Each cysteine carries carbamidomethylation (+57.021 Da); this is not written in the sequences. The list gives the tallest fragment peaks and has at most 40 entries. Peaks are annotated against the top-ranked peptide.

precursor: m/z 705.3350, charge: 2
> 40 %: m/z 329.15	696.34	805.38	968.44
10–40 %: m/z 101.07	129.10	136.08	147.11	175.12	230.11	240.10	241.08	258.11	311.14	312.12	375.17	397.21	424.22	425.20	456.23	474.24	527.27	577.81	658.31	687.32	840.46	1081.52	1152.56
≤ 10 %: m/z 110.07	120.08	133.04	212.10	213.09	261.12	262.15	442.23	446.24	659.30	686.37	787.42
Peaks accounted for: {"y1 +R": 175.12, "y2 +S": 262.15, "y4 +GH": 456.23, "y5 +A": 527.27, "y6 +M": 658.31, "y7 +F": 805.38, "y8 +Y": 968.44, "y9 +I": 1081.52, "y10 +A": 1152.56, "b2 +QE": 258.11, "b3 +A": 329.15, "b4 +I": 442.23, "b2-H2O": 240.10, "b2-NH3": 241.08, "b3-H2O": 311.14, "b3-NH3": 312.12, "b4-H2O": 424.22, "b4-NH3": 425.20, "a1": 101.07, "a2": 230.11, "p-H2O++": 696.34, "Imm-H": 110.07, "Imm-F": 120.08, "Imm-Y": 136.08}
Rank 1: QEAIYFMAGHSR
ID confidence: secure, 99%
Next best: none
Modifications: none
Precursor error: -0.2 ppm

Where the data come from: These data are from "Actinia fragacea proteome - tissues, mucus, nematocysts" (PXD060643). Species of origin: Actinia fragacea. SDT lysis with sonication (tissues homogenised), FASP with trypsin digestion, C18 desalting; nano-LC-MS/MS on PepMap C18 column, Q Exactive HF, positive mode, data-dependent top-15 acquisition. The sample: extract: SDT buffer protein extract, trypsin digest. Cleavage enzyme: trypsin. Data were collected with HCD fragmentation on Q Exactive HF.